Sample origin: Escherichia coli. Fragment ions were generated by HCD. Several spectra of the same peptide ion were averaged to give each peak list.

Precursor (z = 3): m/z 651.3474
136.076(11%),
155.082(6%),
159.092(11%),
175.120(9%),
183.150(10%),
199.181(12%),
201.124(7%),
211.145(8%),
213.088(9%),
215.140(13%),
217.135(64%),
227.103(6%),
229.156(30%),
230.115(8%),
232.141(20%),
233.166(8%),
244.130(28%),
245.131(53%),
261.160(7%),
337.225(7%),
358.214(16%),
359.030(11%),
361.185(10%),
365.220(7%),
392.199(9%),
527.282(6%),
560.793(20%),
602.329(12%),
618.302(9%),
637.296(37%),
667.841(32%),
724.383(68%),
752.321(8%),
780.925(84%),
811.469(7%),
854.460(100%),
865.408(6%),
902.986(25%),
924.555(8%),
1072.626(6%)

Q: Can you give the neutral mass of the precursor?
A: The m/z less the proton mass (1.00728), all multiplied by 3, is 1951.020 Da.

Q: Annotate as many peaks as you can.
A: 175.120 -> y1 +R, 232.141 -> y2 +G, 361.185 -> y3 +E, 637.296 -> y5 +FE, 752.321 -> y6 +D, 865.408 -> y7 +L, 560.793 -> y9++ +RV, 618.302 -> y10++ +D, 667.841 -> y11++ +V, 724.383 -> y12++ +L, 780.925 -> y13++ +L, 854.460 -> y14++ +F, 902.986 -> y15++ +P, 602.329 -> y15+++, 245.131 -> b2 +FP, 392.199 -> b3 +F, 217.135 -> a2, 233.166 -> internal FL-CO, 261.160 -> internal FL, 358.214 -> internal PFL

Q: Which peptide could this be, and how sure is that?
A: FPFLLVDRVLDFEEGR (prob. 99%)